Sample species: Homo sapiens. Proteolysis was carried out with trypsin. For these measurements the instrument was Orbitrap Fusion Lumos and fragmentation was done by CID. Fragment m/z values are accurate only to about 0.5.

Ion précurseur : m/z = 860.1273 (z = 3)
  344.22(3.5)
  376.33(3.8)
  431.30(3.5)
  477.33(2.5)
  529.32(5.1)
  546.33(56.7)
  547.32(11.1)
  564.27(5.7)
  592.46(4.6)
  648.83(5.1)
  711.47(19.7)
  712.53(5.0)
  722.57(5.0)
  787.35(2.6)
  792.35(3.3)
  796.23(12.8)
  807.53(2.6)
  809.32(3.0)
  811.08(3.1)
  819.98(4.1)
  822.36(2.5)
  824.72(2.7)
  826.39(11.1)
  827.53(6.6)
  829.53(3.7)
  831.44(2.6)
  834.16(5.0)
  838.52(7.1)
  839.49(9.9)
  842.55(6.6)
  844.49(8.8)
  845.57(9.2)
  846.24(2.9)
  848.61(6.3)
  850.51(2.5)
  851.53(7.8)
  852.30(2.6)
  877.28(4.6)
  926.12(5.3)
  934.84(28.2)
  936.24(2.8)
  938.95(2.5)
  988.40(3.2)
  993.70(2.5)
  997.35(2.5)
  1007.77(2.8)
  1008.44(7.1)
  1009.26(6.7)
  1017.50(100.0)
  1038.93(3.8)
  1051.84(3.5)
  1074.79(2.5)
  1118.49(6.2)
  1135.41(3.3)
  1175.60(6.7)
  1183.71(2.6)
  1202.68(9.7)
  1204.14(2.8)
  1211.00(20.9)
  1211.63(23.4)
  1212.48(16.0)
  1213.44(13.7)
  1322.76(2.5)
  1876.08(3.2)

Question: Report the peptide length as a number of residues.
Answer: Residues: 16.

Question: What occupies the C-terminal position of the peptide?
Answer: Lysine (K)

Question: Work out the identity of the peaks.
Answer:
b1	344.22
y1	376.33
b2	431.30
y2	477.33
b3-NH3	529.32
b3	546.33
b3 M+1	547.32
y3	564.27
y6²⁺	592.46
y4	711.47
y4 M+1	712.53
y8²⁺	722.57
y9²⁺	796.23
y5	826.39
y5 M+1	827.53
a6	831.44
y10-H2O²⁺	851.53
b11²⁺	877.28
b12²⁺	934.84
b7	988.40
y13²⁺	1017.50
b14²⁺	1051.84
y14²⁺	1074.79
b8	1135.41
y6	1183.71

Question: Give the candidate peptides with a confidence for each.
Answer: (+229.16)-NSDPTDEFFLK(+229.16)DFSTK(+229.16)
ID confidence: high, 99%

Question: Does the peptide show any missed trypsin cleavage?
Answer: 1: after K11.

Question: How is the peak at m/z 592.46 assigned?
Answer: The ion y6²⁺ accounts for m/z 592.46: the last 6 residues (KDFSTK), charge 2+.